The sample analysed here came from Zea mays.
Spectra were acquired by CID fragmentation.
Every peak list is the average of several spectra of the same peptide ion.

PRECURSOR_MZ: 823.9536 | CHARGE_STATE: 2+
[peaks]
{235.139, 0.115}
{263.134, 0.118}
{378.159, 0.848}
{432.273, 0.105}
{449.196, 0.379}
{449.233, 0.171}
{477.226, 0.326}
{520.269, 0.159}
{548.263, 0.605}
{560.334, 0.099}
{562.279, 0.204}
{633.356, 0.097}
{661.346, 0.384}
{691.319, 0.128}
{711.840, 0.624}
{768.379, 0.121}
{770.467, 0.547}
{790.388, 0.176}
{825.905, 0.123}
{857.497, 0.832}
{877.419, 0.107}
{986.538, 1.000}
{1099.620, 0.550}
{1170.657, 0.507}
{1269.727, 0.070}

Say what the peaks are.
235.139: a2 | 263.134: b2 | 378.159: b3 | 432.273: y4 | 449.196: internal YDVA | 449.233: a4 | 477.226: b4 | 520.269: a5 | 548.263: b5 | 560.334: y5 | 633.356: a6 | 661.346: b6 | 770.467: y7 | 790.388: b7 | 857.497: y8 | 877.419: b8 | 986.538: y9 | 1099.620: y10 | 1170.657: y11 | 1269.727: y12

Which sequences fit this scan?
VYDVAIESPLQLATK
Chance of being right: 0.99
Next best: none in contention